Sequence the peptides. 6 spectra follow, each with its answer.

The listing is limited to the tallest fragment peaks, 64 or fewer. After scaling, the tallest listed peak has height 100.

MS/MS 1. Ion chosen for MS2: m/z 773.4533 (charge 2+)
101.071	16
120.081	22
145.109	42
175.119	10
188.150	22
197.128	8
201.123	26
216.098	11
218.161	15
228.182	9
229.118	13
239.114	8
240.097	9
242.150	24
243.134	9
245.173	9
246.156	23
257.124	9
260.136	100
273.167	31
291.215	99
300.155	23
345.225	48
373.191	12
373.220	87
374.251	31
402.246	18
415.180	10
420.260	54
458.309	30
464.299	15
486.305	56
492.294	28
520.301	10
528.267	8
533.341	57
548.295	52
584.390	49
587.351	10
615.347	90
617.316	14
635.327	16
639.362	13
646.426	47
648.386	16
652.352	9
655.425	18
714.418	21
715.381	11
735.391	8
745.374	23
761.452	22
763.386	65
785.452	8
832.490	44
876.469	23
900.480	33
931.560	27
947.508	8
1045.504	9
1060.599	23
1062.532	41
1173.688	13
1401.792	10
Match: (+144.10)-DLLEVADILEK(+144.10) [near certain, 99%]
PTMs: an iTRAQ 4-plex tag on the N-terminus and an iTRAQ 4-plex tag on K11
Monoisotopic mass: 1544.8905 Da
Neutral mass: 1544.892 Da
Annotated peaks: cleaved tag (145.109) | internal-EV-CO (201.123) | internal-EV (229.118) | internal-LE (243.134) | b1 (260.136) | y1 (291.215) | internal-EVA (300.155) | a2 (345.225) | b2 (373.220) | y2-H2O (402.246) | internal-EVAD (415.180) | y2 (420.260) | a3 (458.309) | b3 (486.305) | y3 (533.341) | y9 2+ (587.351) | b4 (615.347) | y4 (646.426) | b5 (714.418) | y5 (761.452) | b6 (785.452) | y6 (832.490) | b7 (900.480) | y7 (931.560) | y8 (1060.599) | y9 (1173.688)

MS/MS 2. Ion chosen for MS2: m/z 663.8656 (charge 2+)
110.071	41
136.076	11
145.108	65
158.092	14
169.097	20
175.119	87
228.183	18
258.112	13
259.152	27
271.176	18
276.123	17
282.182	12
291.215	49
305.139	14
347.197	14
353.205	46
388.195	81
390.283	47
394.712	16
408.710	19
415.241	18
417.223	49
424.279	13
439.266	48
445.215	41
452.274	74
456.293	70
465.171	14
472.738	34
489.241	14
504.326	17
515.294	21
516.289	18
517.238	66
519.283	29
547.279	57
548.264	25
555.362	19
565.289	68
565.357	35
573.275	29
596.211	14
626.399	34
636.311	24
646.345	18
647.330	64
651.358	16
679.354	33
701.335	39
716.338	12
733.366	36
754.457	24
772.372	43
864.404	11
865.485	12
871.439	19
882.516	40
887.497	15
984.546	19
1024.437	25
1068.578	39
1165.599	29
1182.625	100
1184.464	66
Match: (+144.10)-NGEQQAVPALR [near certain, 99%]
PTMs: an iTRAQ 4-plex tag on the N-terminus
Monoisotopic mass: 1325.7173 Da
Neutral mass: 1325.717 Da
Annotated peaks: cleaved tag (145.108) | y1-NH3 (158.092) | y1 (175.119) | b1 (259.152) | y2-NH3 (271.176) | internal-PAL (282.182) | a3 (417.223) | y4-NH3 (439.266) | b3 (445.215) | y4 (456.293) | y5 (555.362) | b4 (573.275) | y6 (626.399) | b5 (701.335) | y7 (754.457) | b6 (772.372) | y8-NH3 (865.485) | b7 (871.439) | y8 (882.516) | y10 (1068.578)

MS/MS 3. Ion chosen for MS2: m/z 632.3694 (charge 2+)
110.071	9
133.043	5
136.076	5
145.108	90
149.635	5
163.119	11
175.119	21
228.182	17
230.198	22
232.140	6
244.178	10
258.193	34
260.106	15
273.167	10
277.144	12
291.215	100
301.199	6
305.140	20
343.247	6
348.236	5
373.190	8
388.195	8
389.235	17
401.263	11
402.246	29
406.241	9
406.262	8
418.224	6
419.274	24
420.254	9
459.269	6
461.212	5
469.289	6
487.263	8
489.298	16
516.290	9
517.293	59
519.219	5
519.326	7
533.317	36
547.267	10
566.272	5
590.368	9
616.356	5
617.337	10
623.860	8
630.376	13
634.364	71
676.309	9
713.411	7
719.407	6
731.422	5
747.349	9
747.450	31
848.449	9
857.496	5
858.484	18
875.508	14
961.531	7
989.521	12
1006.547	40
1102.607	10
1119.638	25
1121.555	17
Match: (+144.10)-IMQITNQK(+144.10) [near certain, 99%]
PTMs: an iTRAQ 4-plex tag on the N-terminus and an iTRAQ 4-plex tag on K8
Monoisotopic mass: 1262.7260 Da
Neutral mass: 1262.724 Da
Annotated peaks: cleaved tag (145.108) | a1 (230.198) | b1 (258.193) | internal-MQ (260.106) | y1 (291.215) | internal-MQI (373.190) | b2 (389.235) | y2-H2O (401.263) | y2-NH3 (402.246) | y2 (419.274) | a3 (489.298) | y3-NH3 (516.290) | b3 (517.293) | y3 (533.317) | y4-H2O (616.356) | y4-NH3 (617.337) | prec-NH3 2+ (623.860) | b4 (630.376) | y4 (634.364) | b5-H2O (713.411) | b5 (731.422) | y5 (747.450) | y6-H2O (857.496) | y6-NH3 (858.484) | y6 (875.508) | y7-NH3 (989.521) | y7 (1006.547)

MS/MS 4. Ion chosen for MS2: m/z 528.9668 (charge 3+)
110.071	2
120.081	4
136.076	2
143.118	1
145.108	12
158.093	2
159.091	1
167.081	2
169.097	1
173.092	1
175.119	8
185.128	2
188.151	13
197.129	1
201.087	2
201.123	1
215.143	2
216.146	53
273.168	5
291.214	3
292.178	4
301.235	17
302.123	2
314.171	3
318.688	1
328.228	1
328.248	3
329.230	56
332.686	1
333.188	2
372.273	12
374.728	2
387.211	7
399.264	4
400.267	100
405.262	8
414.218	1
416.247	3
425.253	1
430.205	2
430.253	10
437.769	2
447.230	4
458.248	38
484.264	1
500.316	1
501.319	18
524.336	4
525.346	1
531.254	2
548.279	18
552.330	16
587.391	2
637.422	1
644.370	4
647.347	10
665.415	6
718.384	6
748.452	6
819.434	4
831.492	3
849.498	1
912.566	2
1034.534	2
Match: (+144.10)-FIFLTTAVTNSAR [near certain, 99%]
PTMs: an iTRAQ 4-plex tag on the N-terminus
Monoisotopic mass: 1583.8793 Da
Neutral mass: 1583.879 Da
Annotated peaks: immonium F (120.081) | cleaved tag (145.108) | y1-NH3 (158.093) | y1 (175.119) | b1 (292.178) | y3 (333.188) | b2 (405.262) | y4-NH3 (430.205) | y4 (447.230) | a3 (524.336) | y5-NH3 (531.254) | y5 (548.279) | b3 (552.330) | a4 (637.422) | y6 (647.347) | b4 (665.415) | y7 (718.384) | b5-H2O (748.452) | y8 (819.434) | b6-H2O (849.498)

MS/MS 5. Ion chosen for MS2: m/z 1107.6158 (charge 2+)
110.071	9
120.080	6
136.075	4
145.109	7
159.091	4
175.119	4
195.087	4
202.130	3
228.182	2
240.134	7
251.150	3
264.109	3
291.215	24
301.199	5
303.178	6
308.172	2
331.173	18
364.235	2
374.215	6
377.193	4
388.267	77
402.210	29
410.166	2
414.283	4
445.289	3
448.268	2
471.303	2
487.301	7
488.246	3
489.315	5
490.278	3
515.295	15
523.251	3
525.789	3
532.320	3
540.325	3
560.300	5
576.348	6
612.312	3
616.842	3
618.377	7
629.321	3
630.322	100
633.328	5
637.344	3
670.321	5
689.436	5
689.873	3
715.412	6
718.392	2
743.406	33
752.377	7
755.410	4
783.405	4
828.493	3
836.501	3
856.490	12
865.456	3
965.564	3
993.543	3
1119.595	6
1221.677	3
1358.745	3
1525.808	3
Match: (+144.10)-ENEIILHETK(+144.10)ALEDK(+144.10) [very likely, 90%]
PTMs: an iTRAQ 4-plex tag on the N-terminus, an iTRAQ 4-plex tag on K10 and an iTRAQ 4-plex tag on K15
Monoisotopic mass: 2213.2269 Da
Neutral mass: 2213.217 Da
Annotated peaks: immonium H (110.071) | cleaved tag (145.109) | y1 (291.215) | internal-ILH (364.235) | internal-TK(+144.10)A (445.289) | b9 2+ (612.312) | b4 (630.322) | a5 (715.412) | b5 (743.406) | a6 (828.493) | b6 (856.490) | b7 (993.543) | y8 (1221.677) | y9 (1358.745)

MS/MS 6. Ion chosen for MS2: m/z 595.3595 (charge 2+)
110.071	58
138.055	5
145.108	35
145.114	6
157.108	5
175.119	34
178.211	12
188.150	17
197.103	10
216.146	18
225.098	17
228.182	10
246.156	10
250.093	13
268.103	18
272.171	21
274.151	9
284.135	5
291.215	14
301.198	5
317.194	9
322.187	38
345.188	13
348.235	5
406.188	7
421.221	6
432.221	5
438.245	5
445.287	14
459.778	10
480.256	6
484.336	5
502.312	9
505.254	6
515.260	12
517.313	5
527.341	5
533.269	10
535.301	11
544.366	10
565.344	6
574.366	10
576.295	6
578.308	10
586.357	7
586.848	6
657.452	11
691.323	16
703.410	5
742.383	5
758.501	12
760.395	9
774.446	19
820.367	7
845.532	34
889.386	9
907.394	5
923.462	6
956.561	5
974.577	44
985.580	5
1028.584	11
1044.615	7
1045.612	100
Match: (+144.10)-AESTIK(+144.10)PR [near certain, 99%]
PTMs: an iTRAQ 4-plex tag on the N-terminus and an iTRAQ 4-plex tag on K6
Monoisotopic mass: 1188.7070 Da
Neutral mass: 1188.704 Da
Annotated peaks: cleaved tag (145.108) | y1-H2O (157.108) | y1 (175.119) | a1 (188.150) | b1 (216.146) | y2 (272.171) | a2 (317.194) | b2 (345.188) | b3 (432.221) | b6 2+ (459.778) | b4-H2O (515.260) | y3-NH3 (527.341) | b4 (533.269) | y3 (544.366) | internal-STIK(+144.10) (574.366) | prec-H2O 2+ (586.357) | prec-NH3 2+ (586.848) | y4 (657.452) | y5 (758.501) | y6 (845.532) | y7-H2O (956.561) | y7 (974.577)

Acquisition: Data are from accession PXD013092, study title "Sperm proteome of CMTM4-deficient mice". The sample derives from Mus musculus. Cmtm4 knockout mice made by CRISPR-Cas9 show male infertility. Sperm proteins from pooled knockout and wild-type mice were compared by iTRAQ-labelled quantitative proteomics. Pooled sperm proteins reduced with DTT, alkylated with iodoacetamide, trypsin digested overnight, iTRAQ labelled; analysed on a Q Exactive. Experimental condition: material: sperm; itraq mix: Cmtm4 knockout and wild type. The proteins were cleaved with trypsin. Acquired on Q Exactive.